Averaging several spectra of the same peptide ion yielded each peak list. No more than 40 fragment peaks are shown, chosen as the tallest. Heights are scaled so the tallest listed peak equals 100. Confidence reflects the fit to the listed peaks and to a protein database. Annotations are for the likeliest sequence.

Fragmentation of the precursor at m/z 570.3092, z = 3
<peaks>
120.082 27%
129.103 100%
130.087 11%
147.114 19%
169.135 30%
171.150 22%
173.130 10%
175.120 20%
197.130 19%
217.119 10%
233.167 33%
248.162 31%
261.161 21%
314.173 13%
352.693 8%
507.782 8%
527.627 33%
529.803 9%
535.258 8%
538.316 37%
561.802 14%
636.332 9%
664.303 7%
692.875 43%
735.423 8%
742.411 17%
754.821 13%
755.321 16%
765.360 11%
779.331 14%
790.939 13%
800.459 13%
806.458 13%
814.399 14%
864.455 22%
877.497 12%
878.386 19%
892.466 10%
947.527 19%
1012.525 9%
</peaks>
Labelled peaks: y12++ at 692.88 | y14+++ at 527.63 | immonium F at 120.08 | y1 at 175.12 | y13++ at 742.41 | y14++ at 790.94 | y7 at 806.46 | y8 at 877.50 | y11++ at 636.33 | y6 at 735.42 | y9++ at 507.78
Candidate: GAPVIEQHAADFVAKR
Conf.: 99%
Formula: C76H121N23O22; Cleavages seen: 9 of 15; Species: Escherichia coli

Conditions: The sample was prepared from Escherichia coli. The technique used to fragment the peptides was HCD.